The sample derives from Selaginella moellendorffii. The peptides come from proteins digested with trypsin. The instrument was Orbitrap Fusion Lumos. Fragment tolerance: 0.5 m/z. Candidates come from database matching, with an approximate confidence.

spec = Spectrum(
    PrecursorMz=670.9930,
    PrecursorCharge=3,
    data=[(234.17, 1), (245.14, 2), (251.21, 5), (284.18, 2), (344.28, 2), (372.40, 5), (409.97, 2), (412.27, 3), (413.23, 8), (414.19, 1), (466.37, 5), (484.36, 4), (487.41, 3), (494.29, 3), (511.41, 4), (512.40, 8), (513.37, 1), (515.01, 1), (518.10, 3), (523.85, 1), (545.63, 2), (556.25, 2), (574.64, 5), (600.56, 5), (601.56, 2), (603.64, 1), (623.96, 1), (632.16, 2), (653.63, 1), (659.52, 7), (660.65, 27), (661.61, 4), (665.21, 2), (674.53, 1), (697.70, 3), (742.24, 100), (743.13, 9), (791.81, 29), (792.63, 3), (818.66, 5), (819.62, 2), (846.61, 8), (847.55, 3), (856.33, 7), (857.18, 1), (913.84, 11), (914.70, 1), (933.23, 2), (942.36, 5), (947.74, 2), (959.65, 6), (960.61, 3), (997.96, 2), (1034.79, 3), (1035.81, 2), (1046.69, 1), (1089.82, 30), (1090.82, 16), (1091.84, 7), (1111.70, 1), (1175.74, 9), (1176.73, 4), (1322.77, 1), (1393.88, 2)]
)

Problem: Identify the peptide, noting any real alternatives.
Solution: QGDEVYGDISEFALDKPK (very strong, 99%)

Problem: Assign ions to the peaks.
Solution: 742.24 is y13++ | 791.81 is y14++ | 660.65 is y12++ | 913.84 is y16++ | 1175.74 is b11-H2O | 846.61 is b8-H2O | 413.23 is b4-NH3 | 512.40 is b5-NH3 | 856.33 is y15++ | 372.40 is y3 | 818.66 is y7 | 574.64 is y10++ | 942.36 is y17++ | 600.56 is y5 | 1176.73 is b11-H2O isotope | 511.41 is b5-H2O | 1034.79 is y9 | 847.55 is b8-H2O isotope | 518.10 is y9++ | 487.41 is y4 | 412.27 is b4-H2O | 632.16 is y11++ | 819.62 is y7 isotope | 1035.81 is y9 isotope | 601.56 is y5 isotope | 414.19 is b4-NH3 isotope | 513.37 is b5-NH3 isotope

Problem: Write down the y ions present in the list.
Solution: y3, y4, y5, y7, y9, y10, y11, y12, y13, y14, y15, y16 and y17.

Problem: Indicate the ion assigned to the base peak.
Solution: The ion y13++ gives the peak at m/z 742.24; it corresponds to the last 13 residues (YGDISEFALDKPK), charge 2+.